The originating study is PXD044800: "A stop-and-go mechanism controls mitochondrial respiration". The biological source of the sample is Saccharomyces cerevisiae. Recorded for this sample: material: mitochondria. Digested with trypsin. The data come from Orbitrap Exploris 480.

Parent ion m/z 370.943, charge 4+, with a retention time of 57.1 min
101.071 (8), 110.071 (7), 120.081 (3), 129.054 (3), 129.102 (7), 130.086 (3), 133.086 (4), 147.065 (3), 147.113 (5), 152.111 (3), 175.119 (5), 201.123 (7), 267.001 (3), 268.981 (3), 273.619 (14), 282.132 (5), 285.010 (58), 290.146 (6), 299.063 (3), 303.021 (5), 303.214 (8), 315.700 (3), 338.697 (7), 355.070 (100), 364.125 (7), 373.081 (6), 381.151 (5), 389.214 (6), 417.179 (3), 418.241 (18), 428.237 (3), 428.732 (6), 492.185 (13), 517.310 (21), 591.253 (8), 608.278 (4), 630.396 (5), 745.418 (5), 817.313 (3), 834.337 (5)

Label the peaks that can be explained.
* 101.071 = a1+
* 110.071 = imm. H
* 129.102 = y1-H2O+
* 130.086 = y1-NH3+
* 147.113 = y1+
* 152.111 = y2++
* 303.214 = y2+
* 315.700 = y5++
* 364.125 = b3-NH3+
* 381.151 = b3+
* 417.179 = b7-H2O++
* 418.241 = y3+
* 428.237 = y7-H2O++
* 428.732 = y7-NH3++
* 492.185 = b4-NH3+
* 517.310 = y4+
* 591.253 = b5-NH3+
* 608.278 = b5+
* 630.396 = y5+
* 745.418 = y6+
* 834.337 = b7-NH3+

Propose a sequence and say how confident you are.
QDHQVQDLVDRK [almost certain]

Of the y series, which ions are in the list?
y1, y2, y3, y4, y5 and y6.

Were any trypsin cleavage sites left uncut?
Yes; the enzyme missed 1, after R11.

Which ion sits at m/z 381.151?
Ion: b3+. m/z: 381.151. Corresponds to the first 3 residues (QDH), charge 1+.

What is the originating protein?
MICOS complex subunit MIC12 (MIC12, P38341), residues 45 to 56.